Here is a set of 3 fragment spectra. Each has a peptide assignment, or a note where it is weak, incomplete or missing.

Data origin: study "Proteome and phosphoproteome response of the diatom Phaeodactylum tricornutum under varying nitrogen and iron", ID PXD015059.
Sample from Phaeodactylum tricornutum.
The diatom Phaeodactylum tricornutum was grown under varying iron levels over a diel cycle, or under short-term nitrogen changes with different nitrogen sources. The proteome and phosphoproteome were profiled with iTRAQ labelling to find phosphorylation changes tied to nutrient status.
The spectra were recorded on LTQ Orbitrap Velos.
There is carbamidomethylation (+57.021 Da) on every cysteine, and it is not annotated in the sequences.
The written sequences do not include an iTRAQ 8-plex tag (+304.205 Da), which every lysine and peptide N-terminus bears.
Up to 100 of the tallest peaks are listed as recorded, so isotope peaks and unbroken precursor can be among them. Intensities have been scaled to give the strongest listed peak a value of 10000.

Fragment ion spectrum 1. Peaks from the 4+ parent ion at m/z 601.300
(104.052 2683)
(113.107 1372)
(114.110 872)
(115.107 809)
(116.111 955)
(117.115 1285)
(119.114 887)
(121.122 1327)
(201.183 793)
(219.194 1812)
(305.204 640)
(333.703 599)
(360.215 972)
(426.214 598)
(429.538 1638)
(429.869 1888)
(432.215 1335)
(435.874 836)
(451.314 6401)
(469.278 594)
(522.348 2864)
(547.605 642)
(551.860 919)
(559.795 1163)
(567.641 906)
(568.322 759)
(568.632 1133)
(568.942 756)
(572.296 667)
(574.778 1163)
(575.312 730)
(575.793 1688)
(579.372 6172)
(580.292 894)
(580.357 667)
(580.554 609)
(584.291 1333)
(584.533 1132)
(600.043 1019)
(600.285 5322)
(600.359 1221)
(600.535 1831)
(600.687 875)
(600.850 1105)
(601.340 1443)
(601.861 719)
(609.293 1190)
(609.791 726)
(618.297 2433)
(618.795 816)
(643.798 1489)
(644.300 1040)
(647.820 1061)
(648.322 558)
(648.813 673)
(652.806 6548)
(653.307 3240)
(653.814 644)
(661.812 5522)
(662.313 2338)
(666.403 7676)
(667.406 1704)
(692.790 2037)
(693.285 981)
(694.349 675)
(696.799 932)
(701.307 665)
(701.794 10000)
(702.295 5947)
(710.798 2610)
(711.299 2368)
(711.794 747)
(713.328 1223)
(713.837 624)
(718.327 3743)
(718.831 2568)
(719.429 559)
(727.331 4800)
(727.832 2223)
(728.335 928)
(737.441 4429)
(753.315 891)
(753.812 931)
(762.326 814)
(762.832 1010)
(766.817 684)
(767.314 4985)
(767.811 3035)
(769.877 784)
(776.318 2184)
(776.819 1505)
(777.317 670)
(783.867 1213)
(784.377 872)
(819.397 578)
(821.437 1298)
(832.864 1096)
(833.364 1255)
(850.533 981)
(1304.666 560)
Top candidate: unidentified

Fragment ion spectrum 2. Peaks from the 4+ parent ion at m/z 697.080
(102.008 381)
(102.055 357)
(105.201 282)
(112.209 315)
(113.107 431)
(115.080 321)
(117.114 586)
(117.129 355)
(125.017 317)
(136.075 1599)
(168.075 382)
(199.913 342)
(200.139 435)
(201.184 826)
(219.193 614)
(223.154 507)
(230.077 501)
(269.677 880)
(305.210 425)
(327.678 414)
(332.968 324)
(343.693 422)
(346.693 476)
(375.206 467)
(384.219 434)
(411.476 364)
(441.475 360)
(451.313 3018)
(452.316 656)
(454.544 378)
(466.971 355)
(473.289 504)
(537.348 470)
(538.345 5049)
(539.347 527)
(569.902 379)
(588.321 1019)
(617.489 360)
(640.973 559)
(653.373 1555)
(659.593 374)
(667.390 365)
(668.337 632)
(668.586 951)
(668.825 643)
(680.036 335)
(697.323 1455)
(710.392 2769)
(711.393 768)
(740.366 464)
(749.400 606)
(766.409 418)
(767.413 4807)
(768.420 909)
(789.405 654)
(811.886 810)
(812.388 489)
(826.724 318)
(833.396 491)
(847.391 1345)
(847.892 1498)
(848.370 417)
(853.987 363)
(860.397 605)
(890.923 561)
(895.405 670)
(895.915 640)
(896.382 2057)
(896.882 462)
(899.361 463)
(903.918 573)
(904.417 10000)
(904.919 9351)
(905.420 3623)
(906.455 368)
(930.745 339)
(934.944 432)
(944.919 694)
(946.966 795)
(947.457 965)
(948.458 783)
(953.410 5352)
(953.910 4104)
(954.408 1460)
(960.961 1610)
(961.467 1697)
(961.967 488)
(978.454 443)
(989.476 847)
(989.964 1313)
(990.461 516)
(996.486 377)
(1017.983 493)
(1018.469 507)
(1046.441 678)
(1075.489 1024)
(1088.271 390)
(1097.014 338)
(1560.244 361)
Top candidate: S(ph)VDGSSEYPREEANLGGDSK (85%); alternatively SVDGS(ph)SEYPREEANLGGDSK (10%); alternatively SVDGSS(ph)EYPREEANLGGDSK (5%)
Peak assignments, assuming the first: 102.055: imm(E), 113.107: reporter, 117.114: reporter, 136.075: imm(Y), 230.077: int(GGD), 269.677: y2(2+), 305.210: cleaved tag, 346.693: y4-H2O(2+), 375.206: y5-H2O(2+), 451.313: y1, 452.316: y1 isotope, 538.345: y2, 539.347: y2 isotope, 588.321: b3-H3PO4, 653.373: y3, 697.323: int(PREEAN), 710.392: y4, 711.393: y4 isotope, 749.400: y5-H2O, 767.413: y5, 768.420: y5 isotope, 811.886: b12-H3PO4(2+), 812.388: b12-H3PO4(2+) isotope, 847.391: b13-H3PO4(2+), 847.892: b13-H3PO4(2+) isotope, 896.382: b13(2+), 896.882: b13(2+) isotope, 899.361: b6-H2O, 904.417: b14-H3PO4(2+), 904.919: b14-H3PO4(2+) isotope, 905.420: b14-H3PO4(2+) 2nd isotope, 953.410: b14(2+), 953.910: b14(2+) isotope, 954.408: b14(2+) 2nd isotope, 960.961: b15-H3PO4(2+), 961.467: b15-H3PO4(2+) isotope, 961.967: b15-H3PO4(2+) 2nd isotope, 989.476: b16-H3PO4(2+), 989.964: b16-H3PO4(2+) isotope, 990.461: b16-H3PO4(2+) 2nd isotope, 1017.983: b17-H3PO4(2+), 1018.469: b17-H3PO4(2+) isotope, 1046.441: b7, 1075.489: b18-H3PO4(2+)

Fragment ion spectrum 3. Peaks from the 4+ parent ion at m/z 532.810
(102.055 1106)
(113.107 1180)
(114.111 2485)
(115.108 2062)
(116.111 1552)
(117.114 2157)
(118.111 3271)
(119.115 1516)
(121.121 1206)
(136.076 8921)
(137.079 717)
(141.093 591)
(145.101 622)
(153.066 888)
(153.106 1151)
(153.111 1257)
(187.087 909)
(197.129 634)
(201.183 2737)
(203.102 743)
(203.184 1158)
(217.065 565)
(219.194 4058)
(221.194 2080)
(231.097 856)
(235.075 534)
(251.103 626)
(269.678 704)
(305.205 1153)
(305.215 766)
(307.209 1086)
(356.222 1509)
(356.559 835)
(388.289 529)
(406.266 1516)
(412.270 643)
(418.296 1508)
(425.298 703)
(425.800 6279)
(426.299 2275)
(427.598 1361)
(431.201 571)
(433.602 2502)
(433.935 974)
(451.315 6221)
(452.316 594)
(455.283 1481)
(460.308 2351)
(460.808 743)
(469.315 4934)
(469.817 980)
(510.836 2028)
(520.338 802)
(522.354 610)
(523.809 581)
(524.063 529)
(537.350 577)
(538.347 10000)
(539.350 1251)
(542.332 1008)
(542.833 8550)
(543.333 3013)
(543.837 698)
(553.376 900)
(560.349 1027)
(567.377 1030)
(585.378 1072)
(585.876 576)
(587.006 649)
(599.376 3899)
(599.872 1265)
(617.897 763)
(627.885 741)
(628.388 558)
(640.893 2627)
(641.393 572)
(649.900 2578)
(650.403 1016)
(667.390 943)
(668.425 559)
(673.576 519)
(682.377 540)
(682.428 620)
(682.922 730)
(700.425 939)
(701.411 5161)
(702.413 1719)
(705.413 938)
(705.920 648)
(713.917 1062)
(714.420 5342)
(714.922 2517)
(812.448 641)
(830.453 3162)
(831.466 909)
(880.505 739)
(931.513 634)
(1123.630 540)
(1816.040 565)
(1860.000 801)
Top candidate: unidentified